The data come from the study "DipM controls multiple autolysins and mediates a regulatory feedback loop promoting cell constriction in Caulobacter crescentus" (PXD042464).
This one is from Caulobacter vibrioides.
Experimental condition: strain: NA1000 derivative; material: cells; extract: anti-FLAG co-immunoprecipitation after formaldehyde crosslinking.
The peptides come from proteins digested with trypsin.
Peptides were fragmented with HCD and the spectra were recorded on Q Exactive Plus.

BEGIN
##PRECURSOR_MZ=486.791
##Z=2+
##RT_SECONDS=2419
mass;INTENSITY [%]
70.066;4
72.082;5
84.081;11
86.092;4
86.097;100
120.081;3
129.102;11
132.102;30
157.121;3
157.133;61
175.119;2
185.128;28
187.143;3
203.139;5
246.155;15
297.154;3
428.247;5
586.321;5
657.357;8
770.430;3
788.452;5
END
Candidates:
* ALADKISAAL (high, 90%)
Modifications: none
Chemical formula: C43H77N11O14
Calculated monoisotopic mass: 971.5651 Da
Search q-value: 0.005
Observed mass: 971.567 Da
Order taken from the database: A1-L2, A3-A8
Peak identities:
  132.102 y1
  203.139 y2
  788.452 y8
  185.128 b2
  157.133 a2
  428.247 int LADK
  84.081 imm(K-17)
  86.097 imm(L/I)